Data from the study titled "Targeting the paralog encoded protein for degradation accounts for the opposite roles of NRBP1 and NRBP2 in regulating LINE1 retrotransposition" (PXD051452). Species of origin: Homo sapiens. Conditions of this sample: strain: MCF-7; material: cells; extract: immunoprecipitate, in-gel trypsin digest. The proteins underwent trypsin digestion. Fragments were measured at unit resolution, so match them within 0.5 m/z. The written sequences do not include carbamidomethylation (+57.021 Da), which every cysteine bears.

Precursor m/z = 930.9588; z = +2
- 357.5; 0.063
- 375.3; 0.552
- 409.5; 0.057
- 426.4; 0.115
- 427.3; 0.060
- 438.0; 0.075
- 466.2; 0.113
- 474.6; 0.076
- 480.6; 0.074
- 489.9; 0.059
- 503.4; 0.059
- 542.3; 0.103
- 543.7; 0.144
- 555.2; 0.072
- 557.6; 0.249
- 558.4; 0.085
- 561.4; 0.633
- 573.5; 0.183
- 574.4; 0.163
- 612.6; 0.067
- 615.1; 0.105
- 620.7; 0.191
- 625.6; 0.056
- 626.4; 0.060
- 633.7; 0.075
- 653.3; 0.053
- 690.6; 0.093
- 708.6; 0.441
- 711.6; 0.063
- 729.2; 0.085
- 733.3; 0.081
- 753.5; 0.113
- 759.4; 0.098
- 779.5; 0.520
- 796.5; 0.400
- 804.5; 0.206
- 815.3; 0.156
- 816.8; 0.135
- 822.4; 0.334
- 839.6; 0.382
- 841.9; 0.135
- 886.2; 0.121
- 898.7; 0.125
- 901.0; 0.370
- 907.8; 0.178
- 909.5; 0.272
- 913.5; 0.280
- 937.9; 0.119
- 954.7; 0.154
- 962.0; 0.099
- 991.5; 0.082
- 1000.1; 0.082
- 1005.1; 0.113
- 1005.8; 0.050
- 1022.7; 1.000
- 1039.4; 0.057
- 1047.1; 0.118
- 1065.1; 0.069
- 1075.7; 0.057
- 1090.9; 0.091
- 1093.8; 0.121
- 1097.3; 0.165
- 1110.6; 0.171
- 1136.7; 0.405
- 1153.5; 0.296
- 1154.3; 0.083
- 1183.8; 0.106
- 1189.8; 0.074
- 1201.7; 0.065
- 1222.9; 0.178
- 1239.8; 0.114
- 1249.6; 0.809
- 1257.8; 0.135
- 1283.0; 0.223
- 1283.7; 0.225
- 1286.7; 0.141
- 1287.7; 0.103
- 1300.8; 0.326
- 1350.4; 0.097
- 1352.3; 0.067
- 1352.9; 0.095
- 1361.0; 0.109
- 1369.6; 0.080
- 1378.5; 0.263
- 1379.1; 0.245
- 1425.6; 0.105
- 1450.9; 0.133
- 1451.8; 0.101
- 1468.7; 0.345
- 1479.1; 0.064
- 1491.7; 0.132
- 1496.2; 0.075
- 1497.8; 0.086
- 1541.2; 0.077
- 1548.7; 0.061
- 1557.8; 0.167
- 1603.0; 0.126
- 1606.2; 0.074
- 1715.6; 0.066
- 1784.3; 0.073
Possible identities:
#1 (+26.02)-QTNLENLDQAFSVAER: moderate, 75%
#2 something else: very low, 25%
Observed mass: 1859.903 Da
Fragment assignments: y3 375.3 | b4-NH3 466.2 | y4 474.6 | y5 561.4 | b5 612.6 | y11++ 625.6 | y6 708.6 | y7 779.5 | b7-NH3 822.4 | b7 839.6 | y8 907.8 | b8 954.7 | y9-NH3 1005.8 | y9 1022.7 | b10-NH3 1136.7 | y11 1249.6 | b11-NH3 1283.7 | b11 1300.8 | b12-H2O 1369.6 | b13-H2O 1468.7 | y13 1491.7 | b14 1557.8